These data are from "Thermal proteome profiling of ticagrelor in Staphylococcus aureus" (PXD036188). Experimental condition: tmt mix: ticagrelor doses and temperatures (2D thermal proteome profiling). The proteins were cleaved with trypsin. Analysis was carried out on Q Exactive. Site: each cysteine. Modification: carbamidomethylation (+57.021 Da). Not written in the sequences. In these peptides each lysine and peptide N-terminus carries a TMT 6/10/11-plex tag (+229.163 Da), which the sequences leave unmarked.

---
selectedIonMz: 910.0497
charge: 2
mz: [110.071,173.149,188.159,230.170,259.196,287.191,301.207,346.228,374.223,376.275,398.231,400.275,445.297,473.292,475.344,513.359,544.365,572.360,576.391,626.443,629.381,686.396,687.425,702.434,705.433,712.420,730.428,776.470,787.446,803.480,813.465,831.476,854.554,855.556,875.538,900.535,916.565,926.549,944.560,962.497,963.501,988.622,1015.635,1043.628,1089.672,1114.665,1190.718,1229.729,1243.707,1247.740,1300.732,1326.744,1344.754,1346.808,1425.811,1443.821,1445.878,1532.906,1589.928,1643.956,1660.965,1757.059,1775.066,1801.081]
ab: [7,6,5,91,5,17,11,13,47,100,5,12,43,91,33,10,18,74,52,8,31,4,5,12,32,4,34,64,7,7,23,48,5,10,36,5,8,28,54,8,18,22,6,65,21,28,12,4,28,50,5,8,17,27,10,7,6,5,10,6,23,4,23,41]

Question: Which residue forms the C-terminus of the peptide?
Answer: K, that is, lysine.

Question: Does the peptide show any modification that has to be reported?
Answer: No.

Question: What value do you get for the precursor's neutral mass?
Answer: The neutral mass is 1818.085 Da, from (m/z − 1.00728) × 2.

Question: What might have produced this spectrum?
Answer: {"GSVVGTTLVAETVK": 0.99}

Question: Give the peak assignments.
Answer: 230.17 = whole tag, 259.20 = a1, 287.19 = b1, 346.23 = a2, 374.22 = b2, 376.28 = y1, 445.30 = a3, 473.29 = b3, 475.34 = y2, 544.37 = a4, 572.36 = b4, 576.39 = y3, 629.38 = b5, 687.43 = y4-H2O, 702.43 = a6, 705.43 = y4, 712.42 = b6-H2O, 730.43 = b6, 776.47 = y5, 803.48 = a7, 813.47 = b7-H2O, 831.48 = b7, 875.54 = y6, 916.57 = a8, 926.55 = b8-H2O, 944.56 = b8, 988.62 = y7, 1015.64 = a9, 1043.63 = b9, 1089.67 = y8, 1114.67 = b10, 1190.72 = y9, 1229.73 = y10-H2O, 1243.71 = b11, 1247.74 = y10, 1326.74 = b12-H2O, 1344.75 = b12, 1346.81 = y11, 1425.81 = b13-H2O, 1443.82 = b13, 1445.88 = y12, 1532.91 = y13

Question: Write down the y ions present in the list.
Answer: y1, y2, y3, y4, y5, y6, y7, y8, y9, y10, y11, y12 and y13.